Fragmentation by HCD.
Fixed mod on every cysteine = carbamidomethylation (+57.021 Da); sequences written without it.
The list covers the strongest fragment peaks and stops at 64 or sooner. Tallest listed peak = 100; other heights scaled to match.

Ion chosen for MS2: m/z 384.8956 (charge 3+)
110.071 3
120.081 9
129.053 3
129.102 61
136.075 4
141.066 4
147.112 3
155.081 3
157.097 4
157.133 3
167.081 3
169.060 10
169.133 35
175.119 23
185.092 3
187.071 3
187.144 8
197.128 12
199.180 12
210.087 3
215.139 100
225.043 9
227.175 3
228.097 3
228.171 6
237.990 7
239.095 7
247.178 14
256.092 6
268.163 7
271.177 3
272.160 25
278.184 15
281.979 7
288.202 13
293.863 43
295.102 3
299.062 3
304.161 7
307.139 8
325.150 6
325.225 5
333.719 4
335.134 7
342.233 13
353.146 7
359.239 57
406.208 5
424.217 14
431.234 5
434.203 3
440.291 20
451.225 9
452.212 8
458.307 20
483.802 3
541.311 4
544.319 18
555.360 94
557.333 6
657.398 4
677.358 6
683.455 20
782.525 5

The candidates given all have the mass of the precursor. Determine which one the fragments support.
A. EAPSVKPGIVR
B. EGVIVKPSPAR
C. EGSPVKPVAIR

Option C, EGSPVKPVAIR. The counts of b and y ions that match are 2 for A, 3 for B and 12 for C.

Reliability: 0.99
Peak identities:
ion	m/z
b2-H2O	169.060
y1	175.119
b2	187.071
b3-H2O	256.092
PVA internal	268.163
y2-NH3	271.177
y5 2+	278.184
y2	288.202
y8 3+	293.863
PVK internal	325.225
y6-NH3 2+	333.719
y6 2+	342.233
b4-H2O	353.146
y3	359.239
y8 2+	440.291
b5-H2O	452.212
y4	458.307
y9 2+	483.802
y5	555.360
b7-H2O	677.358
y6	683.455
y7	782.525